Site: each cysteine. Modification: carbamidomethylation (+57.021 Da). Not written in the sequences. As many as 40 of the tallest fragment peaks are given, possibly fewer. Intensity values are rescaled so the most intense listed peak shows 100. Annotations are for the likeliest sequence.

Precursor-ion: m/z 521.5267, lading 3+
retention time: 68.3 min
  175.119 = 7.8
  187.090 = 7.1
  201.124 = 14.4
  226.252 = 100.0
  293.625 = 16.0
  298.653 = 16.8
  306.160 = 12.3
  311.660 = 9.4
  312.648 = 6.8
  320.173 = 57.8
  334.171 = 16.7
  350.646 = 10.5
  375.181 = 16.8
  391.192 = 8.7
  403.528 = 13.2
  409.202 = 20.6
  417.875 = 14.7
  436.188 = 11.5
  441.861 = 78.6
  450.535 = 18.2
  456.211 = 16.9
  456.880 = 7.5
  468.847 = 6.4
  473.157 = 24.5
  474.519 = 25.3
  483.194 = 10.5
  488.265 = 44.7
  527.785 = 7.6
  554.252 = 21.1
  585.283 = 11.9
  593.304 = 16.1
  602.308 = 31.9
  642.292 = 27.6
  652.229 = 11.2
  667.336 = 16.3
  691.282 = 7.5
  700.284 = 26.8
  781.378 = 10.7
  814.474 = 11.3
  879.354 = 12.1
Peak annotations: [(175.119, "y1 +R"), (306.160, "y2 +M"), (473.157, "y3 +S[Phospho]"), (293.625, "y4^2 +I"), (700.284, "y5 +N"), (350.646, "y5^2"), (691.282, "y10^2"), (375.181, "y3-H3PO4"), (488.265, "y4-H3PO4"), (602.308, "y5-H3PO4"), (642.292, "y10-H3PO4^2"), (652.229, "b5-H3PO4"), (879.354, "b7-H3PO4")]
Suggested sequence: T[Phospho]MRNS[Phospho]LNIS[Phospho]MR
Confidence: confident, 99%
PTMs: phosphorylation on T1, phosphorylation on S5 and phosphorylation on S9
Formula: C52H98N19O26P3S2
Calculated mass: 1561.5585 Da
Matched intensity: 31%
Bond coverage: 6 of 10
Observed mass: 1561.558 Da
Stretches of unproven order: M2-L6

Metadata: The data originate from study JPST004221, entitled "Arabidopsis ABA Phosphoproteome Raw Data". The sample was obtained from Arabidopsis thaliana. Experimental condition: strain: Col-0; genotype: wild type; material: root; treatment: abscisic acid (ABA); dose: 50 µM; time: 0 min; extract: phosphopeptide enrichment (HAMMOC). The proteins had been digested by trypsin. The fragmentation method was HCD, and the measurements were made on Q Exactive.